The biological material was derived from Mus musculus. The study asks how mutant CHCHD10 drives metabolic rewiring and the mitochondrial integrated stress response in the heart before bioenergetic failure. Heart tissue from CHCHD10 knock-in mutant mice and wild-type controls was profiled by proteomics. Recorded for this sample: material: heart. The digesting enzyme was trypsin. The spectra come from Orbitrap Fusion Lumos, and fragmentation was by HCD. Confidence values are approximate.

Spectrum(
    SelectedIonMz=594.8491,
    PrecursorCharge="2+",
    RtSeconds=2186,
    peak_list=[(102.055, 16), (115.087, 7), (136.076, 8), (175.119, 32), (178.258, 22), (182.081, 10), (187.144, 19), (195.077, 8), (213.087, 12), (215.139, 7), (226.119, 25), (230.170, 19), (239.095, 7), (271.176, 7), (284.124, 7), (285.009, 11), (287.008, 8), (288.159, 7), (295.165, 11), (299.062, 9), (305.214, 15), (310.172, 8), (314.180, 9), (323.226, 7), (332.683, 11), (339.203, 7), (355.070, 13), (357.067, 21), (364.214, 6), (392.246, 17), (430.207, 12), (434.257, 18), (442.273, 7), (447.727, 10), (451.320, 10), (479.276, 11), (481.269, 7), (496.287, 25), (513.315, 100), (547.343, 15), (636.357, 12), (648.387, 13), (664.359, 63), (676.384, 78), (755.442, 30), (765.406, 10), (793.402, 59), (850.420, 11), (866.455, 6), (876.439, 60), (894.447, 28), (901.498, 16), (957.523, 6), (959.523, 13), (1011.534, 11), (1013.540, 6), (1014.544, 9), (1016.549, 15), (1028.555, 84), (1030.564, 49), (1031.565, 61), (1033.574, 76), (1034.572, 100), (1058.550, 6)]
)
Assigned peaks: {"y1": 175.119, "y4": 513.315, "y6": 755.442, "b1": 434.257, "b2": 547.343, "b3": 676.384, "b5": 901.498, "y2-17": 271.176, "y4-17": 496.287, "a3": 648.387, "internal-PQL": 339.203, "imm. E": 102.055, "intact tag": 305.214}
Shortlist:
#1 [TMTpro]-ELEPQLR | 0.98
Modified residues: a TMTpro tag on the N-terminus
Monoisotopic mass: 1187.6835 Da
Explained intensity: 26%
Bonds covered: 5 of 6
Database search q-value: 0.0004
From protein: Alpha-ketoglutarate-dependent dioxygenase alkB homolog 7, mitochondrial (Alkbh7, Q9D6Z0)
Protein positions: 51-57
Protein's organism: Mus musculus
Neutral mass: 1187.684 Da